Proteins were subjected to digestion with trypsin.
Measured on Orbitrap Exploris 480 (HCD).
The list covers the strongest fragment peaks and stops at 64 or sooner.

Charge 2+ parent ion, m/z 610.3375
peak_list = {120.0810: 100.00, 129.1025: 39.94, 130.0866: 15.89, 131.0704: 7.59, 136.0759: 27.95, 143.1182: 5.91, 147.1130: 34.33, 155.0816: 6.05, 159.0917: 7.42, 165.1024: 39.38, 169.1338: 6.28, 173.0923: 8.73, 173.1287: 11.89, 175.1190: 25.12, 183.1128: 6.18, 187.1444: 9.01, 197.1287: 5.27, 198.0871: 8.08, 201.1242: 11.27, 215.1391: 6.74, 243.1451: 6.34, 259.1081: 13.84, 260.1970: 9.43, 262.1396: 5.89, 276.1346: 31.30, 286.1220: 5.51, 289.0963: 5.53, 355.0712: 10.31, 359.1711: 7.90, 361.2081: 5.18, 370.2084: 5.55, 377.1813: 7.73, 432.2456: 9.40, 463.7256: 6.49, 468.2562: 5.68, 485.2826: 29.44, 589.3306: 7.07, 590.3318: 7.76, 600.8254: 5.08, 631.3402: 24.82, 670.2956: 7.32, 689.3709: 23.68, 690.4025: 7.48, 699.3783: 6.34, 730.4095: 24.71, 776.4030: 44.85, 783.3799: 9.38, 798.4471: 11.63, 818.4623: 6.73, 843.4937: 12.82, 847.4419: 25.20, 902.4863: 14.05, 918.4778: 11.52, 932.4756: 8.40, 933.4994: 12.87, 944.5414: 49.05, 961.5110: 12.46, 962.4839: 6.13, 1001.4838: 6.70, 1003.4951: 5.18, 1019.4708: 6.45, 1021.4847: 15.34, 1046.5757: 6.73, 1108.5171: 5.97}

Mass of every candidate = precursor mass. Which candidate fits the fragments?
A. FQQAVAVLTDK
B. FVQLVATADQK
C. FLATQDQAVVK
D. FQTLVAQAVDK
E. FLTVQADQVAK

Choose D, FQTLVAQAVDK.

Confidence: 99%
Fragment matches: F immonium 120.0810; y1-H2O+ 129.1025; y1-NH3+ 130.0866; y1+ 147.1130; b2-NH3+ 259.1081; y2+ 262.1396; b2+ 276.1346; b3-H2O+ 359.1711; y3+ 361.2081; VAQA internal 370.2084; b3+ 377.1813; y4+ 432.2456; b5+ 589.3306; y6+ 631.3402; y7+ 730.4095; y8+ 843.4937; y9+ 944.5414